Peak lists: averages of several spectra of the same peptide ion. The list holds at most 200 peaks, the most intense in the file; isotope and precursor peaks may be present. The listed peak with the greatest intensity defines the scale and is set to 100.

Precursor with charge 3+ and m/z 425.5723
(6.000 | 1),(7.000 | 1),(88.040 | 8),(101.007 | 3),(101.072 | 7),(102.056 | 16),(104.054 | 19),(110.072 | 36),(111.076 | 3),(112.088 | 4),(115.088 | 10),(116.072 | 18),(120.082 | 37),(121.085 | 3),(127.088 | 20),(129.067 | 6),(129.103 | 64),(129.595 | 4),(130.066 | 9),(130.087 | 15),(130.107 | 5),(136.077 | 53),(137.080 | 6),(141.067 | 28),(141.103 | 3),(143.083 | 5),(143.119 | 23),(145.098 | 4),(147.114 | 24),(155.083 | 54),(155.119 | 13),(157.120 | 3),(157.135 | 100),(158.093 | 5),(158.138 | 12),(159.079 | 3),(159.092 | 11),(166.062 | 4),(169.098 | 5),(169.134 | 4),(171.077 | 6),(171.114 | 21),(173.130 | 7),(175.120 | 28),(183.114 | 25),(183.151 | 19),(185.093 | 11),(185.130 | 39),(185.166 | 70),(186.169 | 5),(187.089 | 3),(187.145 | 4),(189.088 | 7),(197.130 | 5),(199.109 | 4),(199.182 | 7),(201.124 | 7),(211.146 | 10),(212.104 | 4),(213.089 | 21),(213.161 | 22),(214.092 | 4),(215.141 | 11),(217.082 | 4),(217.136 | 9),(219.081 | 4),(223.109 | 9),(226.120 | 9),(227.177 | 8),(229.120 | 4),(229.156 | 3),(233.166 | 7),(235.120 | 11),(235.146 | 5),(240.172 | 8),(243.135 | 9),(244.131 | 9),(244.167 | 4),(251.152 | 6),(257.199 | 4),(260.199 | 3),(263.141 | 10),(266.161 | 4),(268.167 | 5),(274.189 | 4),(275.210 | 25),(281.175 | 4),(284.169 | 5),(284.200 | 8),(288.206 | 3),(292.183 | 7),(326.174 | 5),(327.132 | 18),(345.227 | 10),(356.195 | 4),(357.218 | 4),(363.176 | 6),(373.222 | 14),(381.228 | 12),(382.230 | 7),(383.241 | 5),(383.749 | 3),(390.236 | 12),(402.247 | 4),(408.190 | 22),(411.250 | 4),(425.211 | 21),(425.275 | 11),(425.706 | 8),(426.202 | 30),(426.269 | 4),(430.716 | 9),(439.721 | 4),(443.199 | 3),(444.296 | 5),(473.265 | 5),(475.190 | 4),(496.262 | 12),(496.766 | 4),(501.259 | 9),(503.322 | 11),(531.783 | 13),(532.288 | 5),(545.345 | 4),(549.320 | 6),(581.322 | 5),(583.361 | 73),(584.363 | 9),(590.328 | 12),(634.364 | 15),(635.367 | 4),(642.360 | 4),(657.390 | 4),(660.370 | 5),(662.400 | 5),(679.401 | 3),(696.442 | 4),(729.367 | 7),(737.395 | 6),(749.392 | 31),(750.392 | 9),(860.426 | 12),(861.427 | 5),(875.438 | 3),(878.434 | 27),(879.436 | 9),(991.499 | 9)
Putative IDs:
#1 IVALEN[Deamidated]MIDKK | 99%
Modifications: deamidation on N6 | Elemental formula: C56H99N13O18S | Theoretical neutral mass: 1273.6952 Da | Bonds covered: 10 of 10
Marked peaks: immonium D at 88.040, immonium E at 102.056, immonium M at 104.054, y1-18 at 129.103, y2-17^2 at 129.595, y1-17 at 130.087, y1 at 147.114, a2 at 185.166, a2 13C at 186.169, b2 at 213.161, y2-18 at 257.199, y2 at 275.210, b3 at 284.200, internal IDK at 357.218, y3 at 390.236, y7-18^2 at 430.716, y7^2 at 439.721, internal N[Deamidated]MID at 475.190, y8^2 at 496.262, y8^2 13C at 496.766, y4 at 503.322, y9^2 at 531.783, y9^2 13C at 532.288, y10^2 at 581.322, y5 at 634.364, y5 13C at 635.367, y6 at 749.392, y6 13C at 750.392, y7-18 at 860.426, y7-18 13C at 861.427, y7 at 878.434, y7 13C at 879.436

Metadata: In terms of species, the sample is from Escherichia coli. Fragment ions were generated by HCD.